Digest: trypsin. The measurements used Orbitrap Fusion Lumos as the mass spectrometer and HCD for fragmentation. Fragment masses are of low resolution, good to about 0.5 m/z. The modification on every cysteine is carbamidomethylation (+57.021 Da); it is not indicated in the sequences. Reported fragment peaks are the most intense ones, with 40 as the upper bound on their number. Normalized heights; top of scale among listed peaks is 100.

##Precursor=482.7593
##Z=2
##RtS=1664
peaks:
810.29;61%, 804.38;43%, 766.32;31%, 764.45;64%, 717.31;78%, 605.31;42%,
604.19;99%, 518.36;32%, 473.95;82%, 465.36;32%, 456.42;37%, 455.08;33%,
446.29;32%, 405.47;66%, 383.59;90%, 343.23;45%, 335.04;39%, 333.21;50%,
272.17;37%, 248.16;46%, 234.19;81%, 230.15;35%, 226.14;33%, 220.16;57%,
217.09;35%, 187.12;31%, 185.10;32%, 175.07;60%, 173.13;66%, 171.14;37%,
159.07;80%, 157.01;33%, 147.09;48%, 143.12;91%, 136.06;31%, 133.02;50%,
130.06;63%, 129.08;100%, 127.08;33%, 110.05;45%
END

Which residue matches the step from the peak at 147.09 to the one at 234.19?
Taking the difference yields 87.10, in agreement with serine (S), residue mass 87.03.

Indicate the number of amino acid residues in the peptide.
It has 9 residues.

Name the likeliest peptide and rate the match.
CSLSALVSK (prob. 0.99)

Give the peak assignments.
147.09 y1, 234.19 y2, 446.29 y4, 604.19 y6, 717.31 y7, 804.38 y8, 248.16 b2, 129.08 y1-H2O, 133.02 a1, 220.16 a2, 333.21 y3 or a3, 473.95 precursor-H2O++, 605.31 y6 13C

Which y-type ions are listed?
y1, y2, y4, y6, y7 and y8.

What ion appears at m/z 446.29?
Peak at m/z 446.29, assigned y4: the last 4 residues (LVSK), charge 1+.

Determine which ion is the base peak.
mz=129.08; ion=y1-H2O; description=the last residue (K), charge 1+ after loss of water

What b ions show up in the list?
b2.